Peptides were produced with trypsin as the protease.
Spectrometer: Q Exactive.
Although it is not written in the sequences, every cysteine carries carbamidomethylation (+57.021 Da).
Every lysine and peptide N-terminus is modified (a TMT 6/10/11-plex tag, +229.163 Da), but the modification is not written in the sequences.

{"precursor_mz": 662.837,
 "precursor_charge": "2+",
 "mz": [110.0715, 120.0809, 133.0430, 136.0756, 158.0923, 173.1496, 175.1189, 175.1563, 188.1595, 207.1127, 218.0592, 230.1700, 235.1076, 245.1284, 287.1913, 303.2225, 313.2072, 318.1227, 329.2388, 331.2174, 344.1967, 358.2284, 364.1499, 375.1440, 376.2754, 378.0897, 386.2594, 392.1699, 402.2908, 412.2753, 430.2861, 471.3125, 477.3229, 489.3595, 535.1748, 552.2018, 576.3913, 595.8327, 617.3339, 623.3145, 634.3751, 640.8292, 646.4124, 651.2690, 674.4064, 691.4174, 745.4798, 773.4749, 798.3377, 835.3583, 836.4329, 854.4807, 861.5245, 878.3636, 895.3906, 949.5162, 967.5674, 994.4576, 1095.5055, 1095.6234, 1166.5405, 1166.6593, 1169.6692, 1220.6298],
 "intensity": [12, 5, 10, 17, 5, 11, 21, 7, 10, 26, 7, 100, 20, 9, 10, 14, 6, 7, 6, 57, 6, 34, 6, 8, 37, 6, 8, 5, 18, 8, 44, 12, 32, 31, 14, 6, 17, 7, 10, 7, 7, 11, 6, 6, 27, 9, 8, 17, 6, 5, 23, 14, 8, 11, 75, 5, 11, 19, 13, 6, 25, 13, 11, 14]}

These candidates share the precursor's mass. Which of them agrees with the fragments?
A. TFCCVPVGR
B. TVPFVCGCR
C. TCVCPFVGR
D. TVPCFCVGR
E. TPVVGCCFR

Candidate B. Ion types: b and y; matched: 4 for A, 11 for B, 3 for C, 6 for D and 4 for E.

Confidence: almost certain
Matched peaks:
Imm-F: 120.0809
Imm-C(cam): 133.0430
y1-NH3: 158.0923
y1: 175.1189
whole tag: 230.1700
a1: 303.2225
y2-NH3: 318.1227
b1: 331.2174
int. VPF: 344.1967
y3-NH3: 375.1440
int. CGC: 378.0897
y3: 392.1699
a2: 402.2908
b2-H2O: 412.2753
b2: 430.2861
y4-NH3: 535.1748
y4: 552.2018
a4: 646.4124
y5: 651.2690
b4: 674.4064
a5: 745.4798
b5: 773.4749
y6: 798.3377
y7-NH3: 878.3636
y7: 895.3906
y8: 994.4576